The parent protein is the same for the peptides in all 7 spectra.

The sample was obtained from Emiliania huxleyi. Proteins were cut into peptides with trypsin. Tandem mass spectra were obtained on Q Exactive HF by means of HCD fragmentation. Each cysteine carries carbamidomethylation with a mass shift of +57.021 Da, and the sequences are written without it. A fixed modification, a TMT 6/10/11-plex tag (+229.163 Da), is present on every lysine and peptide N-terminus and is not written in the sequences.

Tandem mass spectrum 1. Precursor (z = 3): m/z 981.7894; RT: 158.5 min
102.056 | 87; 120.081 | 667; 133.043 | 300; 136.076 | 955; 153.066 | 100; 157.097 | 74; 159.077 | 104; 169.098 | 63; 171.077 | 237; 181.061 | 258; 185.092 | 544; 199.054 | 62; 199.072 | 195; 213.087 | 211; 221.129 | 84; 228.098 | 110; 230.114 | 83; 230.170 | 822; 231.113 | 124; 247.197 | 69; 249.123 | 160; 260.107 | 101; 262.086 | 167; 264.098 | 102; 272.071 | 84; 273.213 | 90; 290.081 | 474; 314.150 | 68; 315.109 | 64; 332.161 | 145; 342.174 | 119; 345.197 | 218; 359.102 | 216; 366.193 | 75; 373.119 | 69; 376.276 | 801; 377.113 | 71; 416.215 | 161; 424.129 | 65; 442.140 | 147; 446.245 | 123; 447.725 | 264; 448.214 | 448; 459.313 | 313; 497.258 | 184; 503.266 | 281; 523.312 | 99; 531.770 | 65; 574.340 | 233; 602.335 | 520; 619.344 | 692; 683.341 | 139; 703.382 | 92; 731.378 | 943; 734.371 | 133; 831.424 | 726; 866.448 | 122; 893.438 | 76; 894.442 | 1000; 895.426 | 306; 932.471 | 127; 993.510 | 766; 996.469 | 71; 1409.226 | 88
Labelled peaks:
imm. E 102.056
imm. F 120.081
imm. C(cam) 133.043
imm. Y 136.076
internal GV 157.097
internal TG 159.077
internal PD-CO 185.092
internal PD 213.087
internal FT-CO 221.129
internal TGA 230.114
intact tag 230.170
internal FT-H2O 231.113
internal FT 249.123
internal VC 260.107
internal CE-CO 262.086
internal CE-H2O 272.071
internal CE 290.081
y3(2+) 342.174
b1 345.197
internal CES-H2O 359.102
internal PDC 373.119
y1 376.276
internal CES 377.113
y5-CH4SO(2+) 416.215
b2 446.245
y5(2+) 448.214
y2-CH4SO 459.313
b3 503.266
y2 523.312
a4 574.340
b4 602.335
y3-CH4SO 619.344
y3 683.341
a5 703.382
b5 731.378
y4-CH4SO 734.371
y5-CH4SO 831.424
a6 866.448
b6 894.442
y5 895.426
y6-CH4SO 932.471
b7 993.510
y6 996.469
Suggested sequence: DTGVEYVCESTGAFTTTPDCM(+15.99)K
Confidence in the match: 99%
Alternative assignments: none found

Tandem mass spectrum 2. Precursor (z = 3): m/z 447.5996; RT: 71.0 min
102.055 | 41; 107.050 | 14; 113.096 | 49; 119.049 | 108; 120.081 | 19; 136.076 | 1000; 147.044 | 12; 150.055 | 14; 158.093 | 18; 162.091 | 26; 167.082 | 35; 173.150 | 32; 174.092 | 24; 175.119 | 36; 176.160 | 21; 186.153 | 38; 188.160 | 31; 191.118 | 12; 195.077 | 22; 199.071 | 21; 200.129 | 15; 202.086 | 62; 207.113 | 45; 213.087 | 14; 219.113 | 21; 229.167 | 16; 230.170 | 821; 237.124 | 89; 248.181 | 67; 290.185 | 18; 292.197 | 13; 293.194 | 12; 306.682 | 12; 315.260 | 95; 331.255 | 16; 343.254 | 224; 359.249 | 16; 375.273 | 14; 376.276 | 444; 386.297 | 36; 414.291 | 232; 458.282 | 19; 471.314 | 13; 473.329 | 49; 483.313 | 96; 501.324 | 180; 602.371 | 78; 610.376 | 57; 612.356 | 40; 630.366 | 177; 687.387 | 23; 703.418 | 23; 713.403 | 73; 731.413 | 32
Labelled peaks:
imm. E 102.055
imm. Y 136.076
intact tag 230.170
a1 315.260
b1 343.254
y1-NH3 359.249
y1 376.276
a2 386.297
b2 414.291
a3 473.329
b3-H2O 483.313
b3 501.324
a4 602.371
y3 610.376
b4-H2O 612.356
b4 630.366
a5 703.418
b5-H2O 713.403
b5 731.413
Suggested sequence: LASETYAK
Confidence in the match: 99%
Alternative assignments: none found

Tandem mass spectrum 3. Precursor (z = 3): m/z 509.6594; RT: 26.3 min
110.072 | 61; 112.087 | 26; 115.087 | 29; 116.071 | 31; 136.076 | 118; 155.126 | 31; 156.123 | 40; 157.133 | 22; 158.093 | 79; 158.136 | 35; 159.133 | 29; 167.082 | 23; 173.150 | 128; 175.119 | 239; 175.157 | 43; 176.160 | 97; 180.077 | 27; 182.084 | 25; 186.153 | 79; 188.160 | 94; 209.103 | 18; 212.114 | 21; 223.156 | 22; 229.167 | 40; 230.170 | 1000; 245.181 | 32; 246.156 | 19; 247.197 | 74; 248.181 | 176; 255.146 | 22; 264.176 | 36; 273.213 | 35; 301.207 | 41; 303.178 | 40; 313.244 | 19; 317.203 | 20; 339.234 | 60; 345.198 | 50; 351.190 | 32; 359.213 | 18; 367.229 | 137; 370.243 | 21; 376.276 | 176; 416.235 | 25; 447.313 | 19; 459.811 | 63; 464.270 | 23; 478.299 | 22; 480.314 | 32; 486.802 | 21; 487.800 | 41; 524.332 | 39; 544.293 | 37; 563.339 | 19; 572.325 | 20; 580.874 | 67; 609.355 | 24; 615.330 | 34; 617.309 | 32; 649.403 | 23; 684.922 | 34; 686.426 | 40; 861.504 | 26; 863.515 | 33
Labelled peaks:
imm. H 110.072
intact tag 230.170
a1 339.234
b1 367.229
y1 376.276
y5(2+) 459.811
b2 480.314
y6(2+) 524.332
y7(2+) 580.874
b3 609.355
Suggested sequence: HIEGGAKK
Confidence in the match: 95%
Alternative assignments: none found

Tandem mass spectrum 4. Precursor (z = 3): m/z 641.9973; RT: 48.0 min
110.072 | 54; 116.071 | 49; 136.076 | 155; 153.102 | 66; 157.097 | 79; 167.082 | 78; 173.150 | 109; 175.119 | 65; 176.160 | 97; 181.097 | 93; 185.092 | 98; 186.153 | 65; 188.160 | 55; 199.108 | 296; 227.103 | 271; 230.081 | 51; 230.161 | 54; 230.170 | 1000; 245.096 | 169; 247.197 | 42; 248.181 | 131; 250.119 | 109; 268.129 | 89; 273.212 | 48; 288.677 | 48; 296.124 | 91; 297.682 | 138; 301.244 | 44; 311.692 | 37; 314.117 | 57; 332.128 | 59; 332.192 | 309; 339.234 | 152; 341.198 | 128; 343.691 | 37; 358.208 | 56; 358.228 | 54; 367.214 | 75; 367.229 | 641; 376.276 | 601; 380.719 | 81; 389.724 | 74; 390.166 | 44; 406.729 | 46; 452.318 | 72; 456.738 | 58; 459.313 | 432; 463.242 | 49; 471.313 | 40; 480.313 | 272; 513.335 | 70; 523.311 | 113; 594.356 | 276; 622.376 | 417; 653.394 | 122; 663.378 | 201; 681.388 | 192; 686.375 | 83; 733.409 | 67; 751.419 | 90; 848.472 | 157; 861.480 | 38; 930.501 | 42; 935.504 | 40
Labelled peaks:
imm. H 110.072
imm. Y 136.076
internal SP-CO 157.097
internal SP-H2O 167.082
internal SP 185.092
internal PE-CO 199.108
internal PE 227.103
intact tag 230.170
internal PM(+15.99) 245.096
b3-H2O(2+) 288.677
b3(2+) 297.682
y3-CH4SO(2+) 311.692
internal SPM(+15.99)-H2O 314.117
internal SPM(+15.99) 332.128
b4-H2O(2+) 332.192
a1 339.234
b4(2+) 341.198
y3(2+) 343.691
b1 367.229
y1 376.276
b5-H2O(2+) 380.719
b5(2+) 389.724
internal PEY 390.166
a2 452.318
y5(2+) 456.738
y2-CH4SO 459.313
b6(2+) 463.242
b2 480.313
y2 523.311
b3 594.356
y3-CH4SO 622.376
a4 653.394
b4-H2O 663.378
b4 681.388
y3 686.375
y4-CH4SO 751.419
y5-CH4SO 848.472
b6-CH4SO 861.480
y6-CH4SO 935.504
Suggested sequence: HINSPM(+15.99)SPEYM(+15.99)K
Confidence in the match: 99%
Alternative assignments: none found

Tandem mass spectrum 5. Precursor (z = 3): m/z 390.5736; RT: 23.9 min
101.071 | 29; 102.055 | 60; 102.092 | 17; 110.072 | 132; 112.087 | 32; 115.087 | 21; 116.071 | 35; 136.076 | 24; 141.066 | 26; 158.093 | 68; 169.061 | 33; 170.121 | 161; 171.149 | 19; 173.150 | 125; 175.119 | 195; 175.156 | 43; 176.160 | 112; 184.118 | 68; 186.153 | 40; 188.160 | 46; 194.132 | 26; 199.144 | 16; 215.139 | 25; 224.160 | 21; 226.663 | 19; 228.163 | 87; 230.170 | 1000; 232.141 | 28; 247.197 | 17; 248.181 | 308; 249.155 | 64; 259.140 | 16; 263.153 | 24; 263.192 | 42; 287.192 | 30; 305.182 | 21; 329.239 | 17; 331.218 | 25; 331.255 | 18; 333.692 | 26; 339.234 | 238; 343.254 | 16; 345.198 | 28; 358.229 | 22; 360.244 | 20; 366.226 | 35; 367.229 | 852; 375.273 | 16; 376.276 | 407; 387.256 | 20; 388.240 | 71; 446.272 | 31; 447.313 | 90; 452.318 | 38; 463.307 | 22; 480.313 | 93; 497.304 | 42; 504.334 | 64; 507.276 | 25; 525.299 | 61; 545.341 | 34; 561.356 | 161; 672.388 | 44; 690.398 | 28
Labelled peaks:
imm. E 102.055
imm. H 110.072
b1(2+) 184.118
y2(2+) 224.160
intact tag 230.170
b3(2+) 305.182
b4(2+) 333.692
a1 339.234
b1 367.229
y1 376.276
y2 447.313
a2 452.318
b2 480.313
y3 504.334
y4 561.356
y5-H2O 672.388
y5 690.398
Suggested sequence: HIEGGAK
Confidence in the match: 99%
Alternative assignments: none found

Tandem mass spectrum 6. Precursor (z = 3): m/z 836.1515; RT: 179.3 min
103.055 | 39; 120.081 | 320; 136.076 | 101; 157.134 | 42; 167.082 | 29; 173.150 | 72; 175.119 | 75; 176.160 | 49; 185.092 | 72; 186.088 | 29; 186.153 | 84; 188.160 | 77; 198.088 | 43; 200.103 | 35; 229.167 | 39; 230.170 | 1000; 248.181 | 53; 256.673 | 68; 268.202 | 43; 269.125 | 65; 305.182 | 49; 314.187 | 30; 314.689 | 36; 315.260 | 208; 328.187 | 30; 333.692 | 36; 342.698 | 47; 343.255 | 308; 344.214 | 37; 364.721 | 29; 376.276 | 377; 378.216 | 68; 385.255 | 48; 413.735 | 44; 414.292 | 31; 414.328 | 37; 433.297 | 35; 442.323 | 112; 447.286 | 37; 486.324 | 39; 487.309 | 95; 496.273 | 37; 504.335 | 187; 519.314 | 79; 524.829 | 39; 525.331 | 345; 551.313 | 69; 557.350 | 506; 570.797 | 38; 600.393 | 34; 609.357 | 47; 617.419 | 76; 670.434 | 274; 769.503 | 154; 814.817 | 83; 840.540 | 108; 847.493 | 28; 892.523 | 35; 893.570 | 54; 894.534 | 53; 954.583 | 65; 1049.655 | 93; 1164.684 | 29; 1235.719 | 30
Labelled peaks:
internal AN 186.088
intact tag 230.170
a1 315.260
internal VDL 328.187
b1 343.255
y1 376.276
a2 414.328
b2 442.323
y3(2+) 447.286
y5(2+) 525.331
b3 557.350
y7-H2O(2+) 609.357
b4 670.434
b5 769.503
prec-CH4SO(3+) 814.817
b6 840.540
y3 893.570
b7 954.583
y5 1049.655
y6 1164.684
y7 1235.719
Suggested sequence: LVDLVANM(+15.99)AVADGVCKK
Confidence in the match: 99%
Alternative assignments: none found

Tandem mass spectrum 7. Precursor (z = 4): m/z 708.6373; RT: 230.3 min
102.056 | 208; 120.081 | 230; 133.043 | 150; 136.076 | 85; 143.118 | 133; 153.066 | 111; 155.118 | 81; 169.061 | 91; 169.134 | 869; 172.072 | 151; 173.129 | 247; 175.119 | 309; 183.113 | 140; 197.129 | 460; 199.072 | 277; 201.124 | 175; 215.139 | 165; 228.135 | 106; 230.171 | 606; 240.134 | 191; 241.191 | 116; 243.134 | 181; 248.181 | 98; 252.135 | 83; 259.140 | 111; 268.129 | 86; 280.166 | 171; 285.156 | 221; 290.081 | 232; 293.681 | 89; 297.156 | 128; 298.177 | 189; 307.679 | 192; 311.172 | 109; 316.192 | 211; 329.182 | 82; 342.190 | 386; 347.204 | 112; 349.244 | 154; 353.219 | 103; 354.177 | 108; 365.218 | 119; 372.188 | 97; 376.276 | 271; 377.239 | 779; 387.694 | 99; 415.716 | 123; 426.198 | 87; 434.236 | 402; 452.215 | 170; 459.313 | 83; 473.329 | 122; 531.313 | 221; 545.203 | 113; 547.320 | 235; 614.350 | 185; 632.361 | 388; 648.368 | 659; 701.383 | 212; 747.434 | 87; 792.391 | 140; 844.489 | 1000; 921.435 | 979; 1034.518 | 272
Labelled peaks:
imm. E 102.056
imm. F 120.081
imm. C(cam) 133.043
internal PV-CO 169.134
internal NG 172.072
internal LS-CO 173.129
y1 175.119
internal LS-H2O 183.113
internal PV 197.129
internal LS 201.124
internal TL 215.139
internal IN 228.135
intact tag 230.171
internal EI 243.134
y2-NH3 259.140
internal PVT-H2O 280.166
internal ING 285.156
internal CE 290.081
internal PVT 298.177
y3 347.204
a1 349.244
y7-H2O(2+) 365.218
internal SING 372.188
b1 377.239
y4 434.236
b3 531.313
internal PGTCE 545.203
y5 547.320
b4-H2O 614.350
b4 632.361
y6 648.368
y7 747.434
b5 792.391
y8 844.489
b6 921.435
b7 1034.518
Suggested sequence: FPGTCEIIEGGLSINGLPVTLSATR
Confidence in the match: 99%
Alternative assignments: none found

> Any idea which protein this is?
Glyceraldehyde 3-phosphate dehydrogenase NAD(P) binding domain-containing protein (EMIHUDRAFT_421124, R1F431).

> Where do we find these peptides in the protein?
HINSPMSPEYMK (54-65), FPGTCEIIEGGLSINGLPVTLSATR (77-101), DTGVEYVCESTGAFTTTPDCMK (110-131), HIEGGAK (132-138), HIEGGAKK (132-139), LASETYAK (258-265), LVDLVANMAVADGVCKK (318-334).

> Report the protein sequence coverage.
Sequence coverage is 27% (92 of 339 residues).